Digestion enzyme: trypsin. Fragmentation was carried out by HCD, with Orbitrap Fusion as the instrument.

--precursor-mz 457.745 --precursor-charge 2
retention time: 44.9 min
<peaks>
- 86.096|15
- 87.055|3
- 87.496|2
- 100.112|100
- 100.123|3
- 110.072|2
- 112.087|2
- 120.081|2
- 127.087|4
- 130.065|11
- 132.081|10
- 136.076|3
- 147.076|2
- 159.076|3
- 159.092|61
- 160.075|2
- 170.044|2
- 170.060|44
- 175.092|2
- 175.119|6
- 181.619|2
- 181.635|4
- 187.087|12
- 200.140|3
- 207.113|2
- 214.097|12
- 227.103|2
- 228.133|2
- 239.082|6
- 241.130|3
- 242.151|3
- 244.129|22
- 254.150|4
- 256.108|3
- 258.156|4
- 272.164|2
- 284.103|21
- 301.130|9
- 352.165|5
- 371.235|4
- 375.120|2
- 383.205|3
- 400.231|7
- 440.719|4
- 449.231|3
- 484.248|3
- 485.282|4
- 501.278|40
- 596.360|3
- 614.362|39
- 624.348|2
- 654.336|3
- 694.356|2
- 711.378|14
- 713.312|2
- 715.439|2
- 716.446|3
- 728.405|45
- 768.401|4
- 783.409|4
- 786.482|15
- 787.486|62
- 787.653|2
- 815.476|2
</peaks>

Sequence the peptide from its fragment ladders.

The neutral mass calculated from the precursor m/z 457.745 and charge 2+ is 913.475 Da.

The y series is read from the C-terminus and starts from water plus a proton (19.018):
y1 147.076: +128.058 = Q
y2 244.129: +97.053 = P
y3 400.231: +156.102 = R
y4 501.278: +101.047 = T
y5 614.362: +113.084 = L/I
y6 728.405: +114.043 = N
What remains between the final y ion and the whole peptide (MH+)? 186.08 = W

Matched peptide: WNITRPQ. Calculated mass: 913.477 Da. Caveat: nothing in these steps tells L from I.

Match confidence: 99%
Fragment ions:
mz,ion
86.096,imm. L/I
87.055,imm. N
112.087,imm. R-NH3
147.076,y1
159.092,imm. W
200.140,int. NI-CO
227.103,y2-NH3
228.133,int. NI
244.129,y2
258.156,int. TR
284.103,b2-NH3
301.130,b2
383.205,y3-NH3
400.231,y3
449.231,precursor-NH3++
484.248,y4-NH3
485.282,int. NITR
501.278,y4
614.362,y5
654.336,b5-NH3
711.378,y6-NH3
728.405,y6